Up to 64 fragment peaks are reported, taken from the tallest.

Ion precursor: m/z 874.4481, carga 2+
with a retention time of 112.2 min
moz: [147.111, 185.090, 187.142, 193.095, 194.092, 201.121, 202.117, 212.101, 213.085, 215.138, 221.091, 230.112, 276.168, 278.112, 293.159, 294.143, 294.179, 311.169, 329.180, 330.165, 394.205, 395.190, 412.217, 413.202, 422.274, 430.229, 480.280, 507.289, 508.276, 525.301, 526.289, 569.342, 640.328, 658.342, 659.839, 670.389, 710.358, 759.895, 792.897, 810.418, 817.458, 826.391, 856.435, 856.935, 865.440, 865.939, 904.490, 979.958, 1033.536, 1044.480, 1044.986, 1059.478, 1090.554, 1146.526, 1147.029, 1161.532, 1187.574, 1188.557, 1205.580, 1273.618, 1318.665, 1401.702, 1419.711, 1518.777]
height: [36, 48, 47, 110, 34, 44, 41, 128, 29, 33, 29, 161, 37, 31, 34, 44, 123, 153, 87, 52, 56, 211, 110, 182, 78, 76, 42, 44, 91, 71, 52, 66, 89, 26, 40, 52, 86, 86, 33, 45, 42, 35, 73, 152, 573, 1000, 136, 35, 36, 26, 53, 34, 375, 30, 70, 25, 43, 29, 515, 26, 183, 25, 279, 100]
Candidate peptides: {"QTVTIDGESFTFKFK": 0.99}
Mods: none; Formula: C81H122N18O25; Theoretical neutral mass: 1746.8829 Da; Precursor mass error: -0.7 ppm; Bonds covered: 14 of 14
Ions assigned: 147.111 (y1); 187.142 (int TI-28); 201.121 (int TV); 202.117 (a2); 212.101 (b2-18); 213.085 (b2-17); 215.138 (int TI); 230.112 (b2); 276.168 (y2-18); 294.179 (y2); 311.169 (b3-18); 329.180 (b3); 330.165 (int TID); 412.217 (b4-18); 413.202 (b4-17); 422.274 (y3); 430.229 (b4); 525.301 (b5-18); 526.289 (b5-17); 569.342 (y4); 640.328 (b6-18); 658.342 (b6); 659.839 (y11^2); 670.389 (y5); 710.358 (y12^2); 759.895 (y13^2); 810.418 (y14^2); 817.458 (y6); 826.391 (b8-18); 865.440 (p-18^2); 865.939 (p-17^2); 904.490 (y7); 1033.536 (y8); 1090.554 (y9); 1161.532 (b11-18); 1187.574 (y10-18); 1188.557 (y10-17); 1205.580 (y10); 1318.665 (y11); 1401.702 (y12-18); 1419.711 (y12); 1518.777 (y13)

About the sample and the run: Proteolysis was carried out with trypsin. Instrument for these spectra: Orbitrap Fusion.